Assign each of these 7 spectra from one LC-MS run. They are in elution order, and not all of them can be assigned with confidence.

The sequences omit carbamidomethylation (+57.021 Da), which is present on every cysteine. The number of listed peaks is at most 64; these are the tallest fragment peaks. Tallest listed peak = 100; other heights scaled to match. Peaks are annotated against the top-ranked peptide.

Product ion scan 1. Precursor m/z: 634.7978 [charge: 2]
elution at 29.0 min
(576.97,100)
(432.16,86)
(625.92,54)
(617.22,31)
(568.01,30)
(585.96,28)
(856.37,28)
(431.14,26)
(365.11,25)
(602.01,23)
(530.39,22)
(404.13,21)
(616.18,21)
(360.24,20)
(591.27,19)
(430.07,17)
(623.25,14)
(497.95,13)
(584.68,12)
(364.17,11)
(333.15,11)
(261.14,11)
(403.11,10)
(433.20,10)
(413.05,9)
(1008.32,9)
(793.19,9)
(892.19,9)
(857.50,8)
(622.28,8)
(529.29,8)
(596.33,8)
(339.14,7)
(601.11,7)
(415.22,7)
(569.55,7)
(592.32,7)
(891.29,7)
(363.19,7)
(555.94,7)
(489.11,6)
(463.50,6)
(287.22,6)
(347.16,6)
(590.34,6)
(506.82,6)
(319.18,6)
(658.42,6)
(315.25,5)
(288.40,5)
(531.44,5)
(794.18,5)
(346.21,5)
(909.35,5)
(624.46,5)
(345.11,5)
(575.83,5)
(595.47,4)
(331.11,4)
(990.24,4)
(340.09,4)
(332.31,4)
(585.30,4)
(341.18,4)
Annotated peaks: y2 = 261.14, y3 = 360.24, y5 = 530.39, y6 = 658.42, y8 = 856.37, y10++ = 555.94, b4 = 413.05, b9 = 909.35, b10 = 1008.32, y10-H3PO4++ = 506.82, b4-H3PO4 = 315.25, b9-H2O = 891.29, precursor-H3PO4++ = 585.96, precursor-H2O++ = 625.92, y5 isotope = 531.44, y8 isotope = 857.50
Plausible peptides:
1. TGSS(ph)PTQGIVNK [80%]
2. TGS(ph)SPTQGIVNK [15%]
Same sequence; the site is what is uncertain.

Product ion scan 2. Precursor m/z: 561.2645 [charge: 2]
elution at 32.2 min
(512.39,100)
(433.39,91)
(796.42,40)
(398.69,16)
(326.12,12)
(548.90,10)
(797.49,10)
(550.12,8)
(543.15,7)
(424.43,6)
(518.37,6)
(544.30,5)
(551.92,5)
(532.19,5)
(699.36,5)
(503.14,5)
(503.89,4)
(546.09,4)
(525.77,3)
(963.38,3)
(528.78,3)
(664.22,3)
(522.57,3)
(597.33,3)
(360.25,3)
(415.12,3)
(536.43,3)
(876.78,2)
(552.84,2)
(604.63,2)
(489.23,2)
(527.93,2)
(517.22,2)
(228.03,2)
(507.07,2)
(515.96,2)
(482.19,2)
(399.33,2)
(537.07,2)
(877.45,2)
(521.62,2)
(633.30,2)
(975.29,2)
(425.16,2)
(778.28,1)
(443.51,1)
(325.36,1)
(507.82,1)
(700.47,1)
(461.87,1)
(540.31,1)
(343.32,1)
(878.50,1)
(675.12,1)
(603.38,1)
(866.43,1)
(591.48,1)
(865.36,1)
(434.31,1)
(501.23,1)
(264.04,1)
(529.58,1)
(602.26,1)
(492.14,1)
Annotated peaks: y3 = 360.25, y4 = 489.23, y6 = 699.36, y7 = 796.42, y7++ = 398.69, y8 = 963.38, b3 = 326.12, y8-H3PO4++ = 433.39, b3-H3PO4 = 228.03, b5-NH3 = 503.14, b7-H3PO4 = 664.22, b9-H3PO4 = 877.45, precursor-H3PO4++ = 512.39, y6 isotope = 700.47, y7 isotope = 797.49, b9-H3PO4 isotope = 878.50
Plausible peptides:
1. TGS(ph)PPLENVK [99%]
Modifications: phosphorylation on S3; Elemental formula: C45H77N12O19P; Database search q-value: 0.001

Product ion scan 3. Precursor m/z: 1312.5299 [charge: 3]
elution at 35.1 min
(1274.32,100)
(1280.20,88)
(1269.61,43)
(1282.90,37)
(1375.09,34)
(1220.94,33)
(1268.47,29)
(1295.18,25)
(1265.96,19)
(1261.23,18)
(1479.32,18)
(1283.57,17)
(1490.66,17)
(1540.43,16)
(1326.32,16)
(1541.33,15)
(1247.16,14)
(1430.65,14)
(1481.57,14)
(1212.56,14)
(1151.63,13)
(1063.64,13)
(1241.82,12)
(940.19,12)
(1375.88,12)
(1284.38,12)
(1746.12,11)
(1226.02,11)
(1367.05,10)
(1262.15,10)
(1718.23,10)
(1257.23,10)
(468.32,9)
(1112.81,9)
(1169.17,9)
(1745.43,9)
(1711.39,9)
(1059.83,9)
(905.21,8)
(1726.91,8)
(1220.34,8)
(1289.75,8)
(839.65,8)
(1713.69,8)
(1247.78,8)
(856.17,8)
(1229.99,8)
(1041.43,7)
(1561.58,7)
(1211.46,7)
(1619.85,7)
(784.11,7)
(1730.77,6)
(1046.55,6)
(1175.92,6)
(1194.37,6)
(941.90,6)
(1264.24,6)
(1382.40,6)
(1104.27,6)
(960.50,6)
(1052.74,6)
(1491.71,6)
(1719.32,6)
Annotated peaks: y13++ = 784.11, y24++ = 1375.09, y27++ = 1540.43, b33+++ = 1212.56, y9-H3PO4 = 1046.55, y12-NH3 = 1382.40, y22-H3PO4++ = 1220.94, y24-H3PO4++ = 1326.32, y25-H2O++ = 1430.65, y29-H3PO4++ = 1619.85, b5-NH3 = 468.32, b10-NH3 = 1041.43, b12-NH3 = 1283.57, b23-H3PO4++ = 1220.34, b32-H2O++ = 1745.43, b24-H3PO4++ or b34+++ = 1268.47, precursor-H3PO4+++ = 1280.20, b12-NH3 isotope = 1284.38
Plausible peptides:
1. QADVADQQTTELPAENGETENQS(ph)PASEEEKEAKS(ph)D [45%]
2. QADVADQQTTELPAENGETENQSPAS(ph)EEEKEAKS(ph)D [20%]
3. QADVADQQTTELPAENGETENQS(ph)PAS(ph)EEEKEAKSD [15%]
4. QADVADQQTTELPAENGET(ph)ENQS(ph)PASEEEKEAKSD [5%]
Same sequence; the site is what is uncertain.

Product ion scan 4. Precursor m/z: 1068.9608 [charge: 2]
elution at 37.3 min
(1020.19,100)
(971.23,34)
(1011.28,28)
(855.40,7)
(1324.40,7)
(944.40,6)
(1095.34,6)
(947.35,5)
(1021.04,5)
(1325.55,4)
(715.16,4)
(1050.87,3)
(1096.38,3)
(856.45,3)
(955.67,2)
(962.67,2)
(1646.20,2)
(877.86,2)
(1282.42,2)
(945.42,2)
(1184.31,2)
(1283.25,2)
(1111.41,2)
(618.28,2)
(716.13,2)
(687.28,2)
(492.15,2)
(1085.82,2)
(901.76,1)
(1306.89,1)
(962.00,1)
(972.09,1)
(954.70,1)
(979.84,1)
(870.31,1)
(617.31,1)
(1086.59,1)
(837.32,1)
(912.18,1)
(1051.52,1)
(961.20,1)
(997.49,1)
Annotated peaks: y9 = 855.40, b12 = 1282.42, b7-H3PO4 = 715.16, b12-H3PO4 = 1184.31, precursor-H3PO4++ = 1020.19, b7-H3PO4 isotope = 716.13, y9 isotope = 856.45, b12 isotope = 1283.25
Plausible peptides:
1. (pyro)-QGS(ph)RPGS(ph)PGSEVPAASVTGPR [80%]
2. (pyro)-QGS(ph)RPGSPGS(ph)EVPAASVTGPR [5%]
Same sequence; the site is what is uncertain.

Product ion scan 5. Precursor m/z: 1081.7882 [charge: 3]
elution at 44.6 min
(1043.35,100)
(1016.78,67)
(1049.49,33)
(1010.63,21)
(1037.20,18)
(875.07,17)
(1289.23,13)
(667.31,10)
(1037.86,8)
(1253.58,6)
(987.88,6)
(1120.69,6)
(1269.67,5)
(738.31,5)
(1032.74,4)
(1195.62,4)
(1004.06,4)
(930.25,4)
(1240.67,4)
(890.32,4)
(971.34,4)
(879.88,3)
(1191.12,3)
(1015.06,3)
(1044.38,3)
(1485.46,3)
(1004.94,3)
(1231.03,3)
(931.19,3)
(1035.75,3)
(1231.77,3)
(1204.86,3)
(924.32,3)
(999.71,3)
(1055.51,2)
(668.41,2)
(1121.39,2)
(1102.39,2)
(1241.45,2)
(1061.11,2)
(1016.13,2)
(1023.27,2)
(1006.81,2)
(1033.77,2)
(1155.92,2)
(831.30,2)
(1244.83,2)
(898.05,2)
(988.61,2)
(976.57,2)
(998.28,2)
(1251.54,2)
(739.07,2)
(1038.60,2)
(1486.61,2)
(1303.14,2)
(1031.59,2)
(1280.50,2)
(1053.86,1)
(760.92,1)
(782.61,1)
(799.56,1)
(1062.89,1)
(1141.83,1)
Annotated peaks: y7 = 667.31, y8 = 738.31, y10 = 924.32, y13 = 1269.67, y15 = 1485.46, y22++ = 1120.69, y25+++ = 875.07, b15++ = 879.88, b17++ = 987.88, b22++ = 1253.58, b23++ = 1289.23, b9-H2O or b18-H2O++ = 1043.35, precursor-H3PO4+++ = 1049.49, y7 isotope = 668.41, y15 isotope = 1486.61
Plausible peptides:
1. (ac)-AS(ph)SSS(ph)PERGLEALRDTDESEGEAPGPSGPR [25%]
2. (ac)-ASS(ph)SS(ph)PERGLEALRDTDESEGEAPGPSGPR [25%]
3. (ac)-ASSS(ph)S(ph)PERGLEALRDTDESEGEAPGPSGPR [25%]
4. (ac)-ASS(ph)S(ph)SPERGLEALRDTDESEGEAPGPSGPR [5%]
Same sequence; the site is what is uncertain.

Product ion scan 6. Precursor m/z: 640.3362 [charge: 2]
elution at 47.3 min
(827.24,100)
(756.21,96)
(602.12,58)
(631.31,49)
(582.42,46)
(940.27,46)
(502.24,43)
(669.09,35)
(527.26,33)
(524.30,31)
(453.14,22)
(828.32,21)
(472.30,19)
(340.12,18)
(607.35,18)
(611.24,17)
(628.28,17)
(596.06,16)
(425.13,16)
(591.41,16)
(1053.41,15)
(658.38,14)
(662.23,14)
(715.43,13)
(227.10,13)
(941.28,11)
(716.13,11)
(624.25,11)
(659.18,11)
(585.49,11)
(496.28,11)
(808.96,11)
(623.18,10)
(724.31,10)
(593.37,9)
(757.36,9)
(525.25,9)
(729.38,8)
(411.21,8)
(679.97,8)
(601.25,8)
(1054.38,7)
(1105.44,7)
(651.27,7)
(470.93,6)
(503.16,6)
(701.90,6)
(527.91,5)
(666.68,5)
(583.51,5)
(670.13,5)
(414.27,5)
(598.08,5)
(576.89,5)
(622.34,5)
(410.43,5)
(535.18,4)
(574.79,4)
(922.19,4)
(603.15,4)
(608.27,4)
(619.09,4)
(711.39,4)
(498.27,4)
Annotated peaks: y4 = 502.24, y5 = 669.09, y6 = 756.21, y7 = 827.24, y7++ = 414.27, y8 = 940.27, y9 = 1053.41, y9++ = 527.26, b2 = 227.10, b3 = 340.12, b4 = 453.14, b5 = 524.30, b6 = 611.24, b10 = 1105.44, y5-H2O = 651.27, y6-H3PO4 = 658.38, y7-H3PO4 = 729.38, y8-H2O = 922.19, b6-H2O = 593.37, a4 = 425.13, a5 = 496.28, precursor-H3PO4++ = 591.41, precursor-H2O++ = 631.31, y4 isotope = 503.16, b5 isotope = 525.25, y5 isotope = 670.13, y6 isotope = 757.36, y7 isotope = 828.32, y8 isotope = 941.28, y9 isotope = 1054.38
Plausible peptides:
1. LLLLASS(ph)PTER [95%]
2. LLLLASSPT(ph)ER [5%]
Same sequence; the site is what is uncertain.
Modifications: phosphorylation on S7; Elemental formula: C53H95N14O20P

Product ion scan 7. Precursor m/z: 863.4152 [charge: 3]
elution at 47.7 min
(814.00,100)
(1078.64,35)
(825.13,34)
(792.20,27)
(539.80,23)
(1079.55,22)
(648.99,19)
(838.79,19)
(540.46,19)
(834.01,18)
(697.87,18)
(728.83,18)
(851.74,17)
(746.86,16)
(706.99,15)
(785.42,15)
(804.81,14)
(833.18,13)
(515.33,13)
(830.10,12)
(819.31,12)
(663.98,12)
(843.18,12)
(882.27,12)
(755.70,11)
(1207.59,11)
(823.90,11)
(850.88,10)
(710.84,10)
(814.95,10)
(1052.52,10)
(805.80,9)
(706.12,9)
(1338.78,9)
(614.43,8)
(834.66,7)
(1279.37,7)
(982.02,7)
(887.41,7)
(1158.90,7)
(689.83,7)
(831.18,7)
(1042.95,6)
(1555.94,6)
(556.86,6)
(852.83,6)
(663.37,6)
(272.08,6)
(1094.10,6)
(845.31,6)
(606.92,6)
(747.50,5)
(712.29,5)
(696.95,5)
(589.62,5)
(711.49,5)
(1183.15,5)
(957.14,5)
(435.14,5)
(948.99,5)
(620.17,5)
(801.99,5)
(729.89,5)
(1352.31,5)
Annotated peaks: y4 = 515.33, y10 = 1078.64, y10++ = 539.80, y14++ = 710.84, y19++ = 948.99, b9 = 957.14, b12++ = 620.17, b14++ = 712.29, b16++ = 804.81, b17++ = 833.18, b24++ = 1207.59, b8-NH3 = 843.18, b14-H3PO4++ = 663.37, b15-H3PO4++ = 706.99, b15-H2O++ = 746.86, b17-H2O++ = 823.90, b22-H3PO4++ = 1052.52, b24-H3PO4++ = 1158.90, b15++ or b16-H3PO4++ = 755.70, y10 isotope = 1079.55
Plausible peptides:
1. GS(ph)GRSS(ph)PAPNPALASPGPAQLQLVR [50%]
2. GSGRS(ph)S(ph)PAPNPALASPGPAQLQLVR [40%]
3. GS(ph)GRS(ph)SPAPNPALASPGPAQLQLVR [10%]
Same sequence; the site is what is uncertain.

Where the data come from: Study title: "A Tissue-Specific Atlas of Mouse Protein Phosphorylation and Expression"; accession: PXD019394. Source species: Mus musculus. Sample details: run type: fraction series; material: testis; extract: phosphopeptides, SCX-IMAC enrichment; fraction: 4. Peptides were produced with trypsin as the protease. The instrument in this experiment was LTQ Orbitrap; ions were fragmented by CID. Fragment masses are of low resolution, good to about 0.5 m/z.